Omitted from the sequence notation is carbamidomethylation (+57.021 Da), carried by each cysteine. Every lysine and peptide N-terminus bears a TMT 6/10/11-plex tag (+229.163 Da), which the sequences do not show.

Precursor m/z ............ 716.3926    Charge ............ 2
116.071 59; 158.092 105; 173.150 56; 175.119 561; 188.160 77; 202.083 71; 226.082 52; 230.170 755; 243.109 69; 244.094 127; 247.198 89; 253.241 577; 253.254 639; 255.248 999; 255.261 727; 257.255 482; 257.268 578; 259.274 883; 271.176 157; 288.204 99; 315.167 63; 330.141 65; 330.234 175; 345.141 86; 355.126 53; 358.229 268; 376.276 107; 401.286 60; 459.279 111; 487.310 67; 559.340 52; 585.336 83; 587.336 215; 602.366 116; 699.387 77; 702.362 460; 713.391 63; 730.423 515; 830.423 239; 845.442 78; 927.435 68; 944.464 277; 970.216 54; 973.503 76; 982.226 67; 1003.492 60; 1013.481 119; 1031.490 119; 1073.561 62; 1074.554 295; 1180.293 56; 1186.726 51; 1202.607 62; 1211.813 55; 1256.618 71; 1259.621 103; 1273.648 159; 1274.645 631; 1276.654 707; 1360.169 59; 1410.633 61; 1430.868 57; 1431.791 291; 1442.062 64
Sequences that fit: {"QTQDQNSIIR": "99%"}
PTMs: only the fixed ones | Molecular formula: C56[13C]4H103N18[15N]O21 | Calculated mass: 1430.7680 Da | Precursor mass error: +1.8 ppm | Intensity explained: 38% | Neutral mass: 1430.771 Da | Cleavage: one end was not made by the enzyme | Residues whose order the peaks leave open: none
Labelled peaks: 230.17 (cleaved tag), 175.12 (y1+), 730.42 (y6+), 702.36 (b4+), 1074.55 (y9+), 944.46 (b6+), 358.23 (b1+), 830.42 (b5+), 587.34 (b3+), 330.23 (a1+), 271.18 (y2-NH3+), 1013.48 (b7-H2O+), 1031.49 (b7+), 602.37 (y5+), 459.28 (b2+), 158.09 (y1-NH3+), 288.20 (y2+), 345.14 (int(TQD)), 585.34 (y5-NH3+), 845.44 (y7+), 973.50 (y8+), 927.44 (b6-NH3+), 330.14 (int(QNS)), 713.39 (y6-NH3+), 315.17 (int(NSI)), 401.29 (y3+), 559.34 (a3+)

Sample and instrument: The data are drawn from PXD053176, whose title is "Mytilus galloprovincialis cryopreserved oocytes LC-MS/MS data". The sample was prepared from Mytilus galloprovincialis. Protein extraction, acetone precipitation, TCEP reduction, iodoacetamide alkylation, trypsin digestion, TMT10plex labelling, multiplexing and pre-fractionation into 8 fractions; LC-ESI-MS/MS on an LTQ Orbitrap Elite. Recorded for this sample: material: oocytes; multiplexed conditions: seawater control, DMSO 1.5 M, ethylene glycol 1.5 M, each cryoprotectant with flash freezing or monitored slow freezing; fraction: 2. The peptides result from digestion with trypsin. The instrument in this experiment was LTQ Orbitrap Elite.